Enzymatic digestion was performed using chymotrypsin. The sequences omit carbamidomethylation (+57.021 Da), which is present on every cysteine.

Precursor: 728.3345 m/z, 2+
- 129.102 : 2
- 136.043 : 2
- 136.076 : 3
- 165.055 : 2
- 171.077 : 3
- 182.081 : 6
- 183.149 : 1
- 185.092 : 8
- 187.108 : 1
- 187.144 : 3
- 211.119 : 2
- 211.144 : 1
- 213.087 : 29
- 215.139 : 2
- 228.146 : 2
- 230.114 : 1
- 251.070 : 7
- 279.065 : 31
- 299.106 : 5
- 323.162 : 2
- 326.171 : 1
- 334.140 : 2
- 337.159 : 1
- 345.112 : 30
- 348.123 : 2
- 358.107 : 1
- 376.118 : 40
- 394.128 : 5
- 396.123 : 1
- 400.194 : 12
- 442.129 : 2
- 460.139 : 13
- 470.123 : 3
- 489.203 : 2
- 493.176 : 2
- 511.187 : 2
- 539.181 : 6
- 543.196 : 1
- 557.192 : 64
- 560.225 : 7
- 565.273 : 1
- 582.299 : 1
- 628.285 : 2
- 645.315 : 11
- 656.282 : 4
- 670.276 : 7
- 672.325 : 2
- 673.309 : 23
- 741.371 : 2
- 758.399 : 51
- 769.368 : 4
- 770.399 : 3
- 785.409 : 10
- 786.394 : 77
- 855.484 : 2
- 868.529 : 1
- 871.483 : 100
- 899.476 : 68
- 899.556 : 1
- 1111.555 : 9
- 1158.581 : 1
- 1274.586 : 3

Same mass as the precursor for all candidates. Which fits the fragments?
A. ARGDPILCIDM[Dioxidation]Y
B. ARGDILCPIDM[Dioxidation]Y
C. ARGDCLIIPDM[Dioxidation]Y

Option C. How many b and y ions does each candidate match? 7 for A, 9 for B and 14 for C.

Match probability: 90%
Assignments:
ion	m/z
imm. Y	136.08
y1	182.08
internal-IP-CO	183.15
internal-PD-CO	185.09
b2-NH3	211.12
internal-IP	211.14
internal-PD	213.09
b2	228.15
internal-DM[Dioxidation]-CO	251.07
internal-DM[Dioxidation]	279.07
internal-IPD	326.17
b6++	337.16
y2	345.11
internal-PDM[Dioxidation]	376.12
b4	400.19
y3-H2O	442.13
y3	460.14
internal-IPDM[Dioxidation]	489.20
y4-H2O	539.18
b5-NH3	543.20
y4	557.19
b5	560.23
a6	645.32
b6-NH3	656.28
y5	670.28
b6	673.31
a7	758.40
b7-NH3	769.37
b7	786.39
a8	871.48
b8	899.48
b10	1111.56
b11	1274.59